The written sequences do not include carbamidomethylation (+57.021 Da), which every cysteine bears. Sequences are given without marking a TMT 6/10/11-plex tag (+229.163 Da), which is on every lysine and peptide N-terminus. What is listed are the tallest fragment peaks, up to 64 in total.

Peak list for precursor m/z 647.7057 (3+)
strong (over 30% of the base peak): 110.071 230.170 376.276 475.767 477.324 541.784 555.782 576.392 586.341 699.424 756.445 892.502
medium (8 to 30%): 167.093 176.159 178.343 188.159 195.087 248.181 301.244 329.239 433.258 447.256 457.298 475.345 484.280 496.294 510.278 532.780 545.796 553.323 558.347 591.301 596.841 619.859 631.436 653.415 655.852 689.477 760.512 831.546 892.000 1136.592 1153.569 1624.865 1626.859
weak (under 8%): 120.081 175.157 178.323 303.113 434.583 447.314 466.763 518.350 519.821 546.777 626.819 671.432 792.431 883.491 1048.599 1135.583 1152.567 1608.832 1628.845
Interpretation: VQELGHGCAALVTK 0.99
Modified residues: only the fixed ones
Matched intensity: 65%
Backbone bonds with an ion: 13 of 13
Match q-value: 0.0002
Organism: Homo sapiens
Precursor neutral mass: 1940.095 Da
Order taken from the database: none
Assigned peaks:
* 110.07 = immonium H
* 167.09 = int. GH-CO
* 195.09 = int. GH
* 230.17 = whole tag
* 301.24 = a1
* 303.11 = int. CAA
* 329.24 = b1
* 376.28 = y1
* 447.26 = b6++
* 457.30 = b2
* 466.76 = b7-H2O++
* 475.77 = b7++
* 477.32 = y2
* 496.29 = y7++
* 546.78 = b8-H2O++
* 555.78 = b8++
* 558.35 = a3
* 576.39 = y3
* 586.34 = b3
* 591.30 = b9++
* 626.82 = b10++
* 671.43 = a4
* 689.48 = y4
* 699.42 = b4
* 756.45 = b5
* 760.51 = y5
* 831.55 = y6
* 1048.60 = y8

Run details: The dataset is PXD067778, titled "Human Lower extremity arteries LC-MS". The sample was obtained from Homo sapiens. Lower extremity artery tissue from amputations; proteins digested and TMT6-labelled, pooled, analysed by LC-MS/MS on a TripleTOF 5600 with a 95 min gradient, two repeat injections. Conditions of this sample: material: lower extremity artery. Digest: trypsin. Which instrument and fragmentation? TripleTOF 5600 and HCD.